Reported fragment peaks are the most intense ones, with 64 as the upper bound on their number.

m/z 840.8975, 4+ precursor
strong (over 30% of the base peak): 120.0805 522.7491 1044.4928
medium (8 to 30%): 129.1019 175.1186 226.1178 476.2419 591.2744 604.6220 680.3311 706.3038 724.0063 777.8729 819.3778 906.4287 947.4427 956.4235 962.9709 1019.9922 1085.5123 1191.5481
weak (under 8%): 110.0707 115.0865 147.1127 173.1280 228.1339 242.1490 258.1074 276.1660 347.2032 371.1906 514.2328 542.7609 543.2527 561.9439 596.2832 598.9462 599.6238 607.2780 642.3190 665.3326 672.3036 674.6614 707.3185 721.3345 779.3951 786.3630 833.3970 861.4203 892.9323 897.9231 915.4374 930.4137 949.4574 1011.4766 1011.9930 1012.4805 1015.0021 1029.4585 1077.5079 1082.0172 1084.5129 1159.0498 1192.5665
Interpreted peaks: 110.0707: immonium H | 120.0805: immonium F | 175.1186: y1 | 226.1178: int PQ | 228.1339: int LN | 242.1490: int LQ | 258.1074: int QE | 276.1660: y2 | 347.2032: y3 | 371.1906: int LQE | 476.2419: y4 | 514.2328: y9-NH3++ | 522.7491: y9++ | 542.7609: b8++ | 543.2527: b4 | 591.2744: y5 | 596.2832: y10++ | 604.6220: b14+++ | 607.2780: b9++ | 642.3190: b15+++ | 672.3036: b5-H2O | 680.3311: b16+++ | 706.3038: y6 | 721.3345: b11++ | 724.0063: b17+++ | 777.8729: b12++ | 833.3970: b13-NH3++ | 897.9231: b14-NH3++ | 906.4287: b14++ | 930.4137: y8-NH3 | 947.4427: y8 | 956.4235: b7 | 962.9709: b15++ | 1011.4766: b16-NH3++ | 1019.9922: b16++ | 1044.4928: y9 | 1084.5129: b8 | 1085.5123: b17++ | 1159.0498: b18++ | 1191.5481: y10
Best match: RQEEFEHKEEVLQELNMFPQLDDEATR (confidence 99%)
PTMs: none; Calculated monoisotopic mass: 3359.5728 Da; Error: -3.5 ppm; Explained intensity: 80%; Protein: Guanine nucleotide-binding protein-like 3-like protein (GNL3L, Q9NVN8); Residues: 95-121; Taxon: Homo sapiens; Observed mass: 3359.561 Da; Residues whose order the peaks leave open: R1-E4, F5-H7, E10-V11, Q13-E14, Q20-L21

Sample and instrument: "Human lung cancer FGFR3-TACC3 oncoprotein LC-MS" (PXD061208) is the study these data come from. Sample origin: Homo sapiens. The sample: strain: A549; material: cell lysate immunoprecipitate; genotype: FGFR3 overexpression; extract: anti-FLAG immunoprecipitation. Enzyme: trypsin. MS/MS on Orbitrap Exploris 480, fragmentation by HCD.